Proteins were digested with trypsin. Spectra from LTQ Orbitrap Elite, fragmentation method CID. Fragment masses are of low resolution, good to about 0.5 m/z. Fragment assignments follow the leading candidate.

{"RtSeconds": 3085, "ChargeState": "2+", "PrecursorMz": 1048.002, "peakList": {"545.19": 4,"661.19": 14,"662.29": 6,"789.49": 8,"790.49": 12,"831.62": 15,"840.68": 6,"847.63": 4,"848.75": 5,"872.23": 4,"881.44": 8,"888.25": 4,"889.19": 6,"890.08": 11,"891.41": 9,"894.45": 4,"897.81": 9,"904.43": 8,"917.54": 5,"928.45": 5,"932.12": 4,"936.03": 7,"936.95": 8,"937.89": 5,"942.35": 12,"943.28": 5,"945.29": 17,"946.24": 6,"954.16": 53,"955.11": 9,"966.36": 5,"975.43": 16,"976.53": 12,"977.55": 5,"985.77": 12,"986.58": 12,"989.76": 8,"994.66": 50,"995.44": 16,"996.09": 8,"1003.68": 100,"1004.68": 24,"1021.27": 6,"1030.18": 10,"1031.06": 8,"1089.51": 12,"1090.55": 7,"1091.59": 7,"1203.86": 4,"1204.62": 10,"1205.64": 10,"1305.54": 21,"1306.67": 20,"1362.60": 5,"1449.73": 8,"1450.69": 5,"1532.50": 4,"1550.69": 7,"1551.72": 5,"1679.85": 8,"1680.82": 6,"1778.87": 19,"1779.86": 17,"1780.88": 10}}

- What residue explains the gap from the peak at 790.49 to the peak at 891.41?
  Observed difference: 100.92. Matching residue: threonine (T). Residue mass: 101.05.

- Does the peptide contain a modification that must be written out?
  Nope.

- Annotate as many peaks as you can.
  545.19,y(5)
790.49,y(8)
891.41,y(9)
942.35,y(18)^2
789.49,b(7)
904.43,b(8)
975.43,b(9)
1089.51,b(10)
1204.62,b(11)
1305.54,b(12)
1362.60,b(13)
1449.73,b(14)
1550.69,b(15)
1679.85,b(16)
1778.87,b(17)
954.16,b(18)^2
1003.68,b(19)^2
994.66,b(19)-H2O^2
976.53,b(9) isotope
1090.55,b(10) isotope
1450.69,b(14) isotope
1551.72,b(15) isotope
1680.82,b(16) isotope
1779.86,b(17) isotope

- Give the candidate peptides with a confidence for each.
  IVSEFGRDANDTGSTEVQVA (confidence 99%)

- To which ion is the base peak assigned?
  At m/z 1003.68: b(19)^2, corresponding to the first 19 residues (IVSEFGRDANDTGSTEVQV), charge 2+.

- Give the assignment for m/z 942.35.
  m/z 942.35, ion y(18)^2, the last 18 residues (SEFGRDANDTGSTEVQVA), charge 2+.